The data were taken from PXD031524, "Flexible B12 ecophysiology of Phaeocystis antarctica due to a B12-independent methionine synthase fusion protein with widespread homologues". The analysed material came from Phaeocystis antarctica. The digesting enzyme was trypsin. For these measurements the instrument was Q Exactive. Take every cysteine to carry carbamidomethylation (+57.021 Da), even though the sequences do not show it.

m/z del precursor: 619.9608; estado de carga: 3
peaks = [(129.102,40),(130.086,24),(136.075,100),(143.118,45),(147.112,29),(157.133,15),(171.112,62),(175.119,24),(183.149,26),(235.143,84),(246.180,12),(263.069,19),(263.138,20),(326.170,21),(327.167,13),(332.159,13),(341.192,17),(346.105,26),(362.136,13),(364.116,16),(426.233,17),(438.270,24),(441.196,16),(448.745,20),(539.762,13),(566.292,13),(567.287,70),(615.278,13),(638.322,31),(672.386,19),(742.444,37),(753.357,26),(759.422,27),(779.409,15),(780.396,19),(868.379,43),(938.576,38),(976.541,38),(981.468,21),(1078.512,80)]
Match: VAVDM[+15.9949]TFPLDDAPEGHK
Confidence: 0.99
Elemental formula: C81H124N20O28S | Precursor error: -0.5 ppm | Intensity explained: 51% | Cleavages seen: 9 of 16 | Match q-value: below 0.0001 | Measured neutral mass: 1856.861 Da
Fragment matches: y10 1078.51, y5 567.29, b2 171.11, a2 143.12, y8 868.38, y1-H2O 129.10, y6 638.32, y1 147.11, y7 753.36, DM[+15.9949]T-H2O internal 346.11, y1-NH3 130.09, y9 981.47, PLD internal 326.17, y3 341.19, DM[+15.9949]T internal 364.12, PLDD internal 441.20, b6-H2O 615.28, VDM[+15.9949] internal 362.14, y10++ 539.76